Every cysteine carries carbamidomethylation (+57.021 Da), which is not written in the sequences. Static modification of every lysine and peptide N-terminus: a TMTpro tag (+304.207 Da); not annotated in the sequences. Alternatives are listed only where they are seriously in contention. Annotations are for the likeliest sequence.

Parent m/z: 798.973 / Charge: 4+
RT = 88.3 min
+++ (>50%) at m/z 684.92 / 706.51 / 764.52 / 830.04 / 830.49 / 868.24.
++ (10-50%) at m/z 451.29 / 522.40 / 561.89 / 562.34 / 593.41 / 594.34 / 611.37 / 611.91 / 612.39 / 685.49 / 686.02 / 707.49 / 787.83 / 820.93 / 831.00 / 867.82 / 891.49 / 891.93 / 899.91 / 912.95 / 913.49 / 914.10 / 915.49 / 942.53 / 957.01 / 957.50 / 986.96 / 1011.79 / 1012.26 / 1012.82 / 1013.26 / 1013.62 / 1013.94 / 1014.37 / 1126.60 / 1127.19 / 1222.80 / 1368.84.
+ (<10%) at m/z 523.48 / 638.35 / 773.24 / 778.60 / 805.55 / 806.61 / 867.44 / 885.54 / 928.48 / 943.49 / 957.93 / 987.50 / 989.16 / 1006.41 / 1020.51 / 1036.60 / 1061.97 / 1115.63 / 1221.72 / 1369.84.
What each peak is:
451.29: y1 +K
522.40: y2 +A
593.41: y3 +A
706.51: y4 +I
805.55: y5 +V
942.53: y6 +H
913.49: y15^2+
986.96: y16^2+ +F
561.89: b5^2+
1221.72: b6 +V
611.37: b6^2+
1368.84: b7 +F
684.92: b7^2+
899.91: b11^2+
928.48: b12^2+ +G
957.01: b13^2+ +G
1061.97: b15^2+ +PL
1126.60: b16^2+ +E
830.04: b18^3+ +HV
867.82: b19^3+ +I
891.49: b20^3+ +A
523.48: y2 M+1
594.34: y3 M+1
707.49: y4 M+1
1369.84: b7 M+1
What it could be:
#1 KLNSAVFPGFQGGPLEHVIAAK (prob. 99%)
Monoisotopic mass: 3191.8641 Da
Bonds covered: 13 of 21
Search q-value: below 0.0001
Residues the ladder does not order: K1-A5, P8-Q11, P14-L15

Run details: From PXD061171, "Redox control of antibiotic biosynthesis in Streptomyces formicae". The material is from Streptomyces formicae. The sample: material: whole-cell biomass; medium: SFM agar; time: 5 days growth. The digest was prepared with trypsin. Mass spectrometer: Orbitrap Eclipse. Fragmentation method: CID. Fragment masses are of low resolution, good to about 0.5 m/z.